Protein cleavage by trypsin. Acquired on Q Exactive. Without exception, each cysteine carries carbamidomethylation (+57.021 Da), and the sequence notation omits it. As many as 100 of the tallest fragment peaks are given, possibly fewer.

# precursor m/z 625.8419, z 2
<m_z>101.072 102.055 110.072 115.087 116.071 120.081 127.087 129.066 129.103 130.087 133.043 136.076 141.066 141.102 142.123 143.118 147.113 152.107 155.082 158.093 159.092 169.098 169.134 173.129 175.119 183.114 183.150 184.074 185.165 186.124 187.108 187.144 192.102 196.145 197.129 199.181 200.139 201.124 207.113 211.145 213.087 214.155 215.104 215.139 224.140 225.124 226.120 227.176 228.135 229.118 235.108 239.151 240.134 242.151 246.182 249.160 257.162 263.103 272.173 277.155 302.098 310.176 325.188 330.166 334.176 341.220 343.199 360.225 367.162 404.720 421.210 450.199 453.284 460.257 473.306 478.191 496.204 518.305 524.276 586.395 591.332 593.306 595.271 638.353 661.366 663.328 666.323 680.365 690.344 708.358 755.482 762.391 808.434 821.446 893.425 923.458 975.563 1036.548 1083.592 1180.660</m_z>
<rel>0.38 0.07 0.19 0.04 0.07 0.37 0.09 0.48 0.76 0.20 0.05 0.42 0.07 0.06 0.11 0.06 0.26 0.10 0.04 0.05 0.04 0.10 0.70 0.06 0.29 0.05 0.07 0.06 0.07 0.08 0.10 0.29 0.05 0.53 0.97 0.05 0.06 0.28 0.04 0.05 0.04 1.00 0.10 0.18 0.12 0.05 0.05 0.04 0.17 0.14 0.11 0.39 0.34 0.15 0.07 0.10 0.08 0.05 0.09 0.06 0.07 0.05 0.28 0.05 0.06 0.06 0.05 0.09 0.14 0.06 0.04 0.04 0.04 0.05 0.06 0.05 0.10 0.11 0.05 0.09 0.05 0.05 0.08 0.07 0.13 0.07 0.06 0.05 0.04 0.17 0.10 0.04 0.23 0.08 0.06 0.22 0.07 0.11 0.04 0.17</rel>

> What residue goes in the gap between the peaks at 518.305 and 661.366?
The observed gap, 143.061, agrees with the residue mass of glutamate (E) with methylation, 143.058.

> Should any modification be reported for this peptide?
Yes. Modification list: methylation on E6.

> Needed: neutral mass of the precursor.
The m/z less the proton mass (1.00728), all multiplied by 2, is 1249.669 Da.

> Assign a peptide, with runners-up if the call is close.
1) LTLDFE[Methyl]TNKR (90%)

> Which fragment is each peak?
120.081 imm. F; 158.093 y1-NH3; 175.119 y1; 187.144 a2; 197.129 b2-H2O; 215.139 b2; 330.166 internal TLD; 404.720 y6^2+; 518.305 y4; 661.366 y5; 808.434 y6; 923.458 y7; 1036.548 y8

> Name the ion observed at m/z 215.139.
m/z 215.139 corresponds to b2, i.e. the first 2 residues (LT), charge 1+.

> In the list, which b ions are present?
b2.

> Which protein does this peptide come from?
Small ribosomal subunit protein eS17 (rps-17, P27770), residues 24 to 33.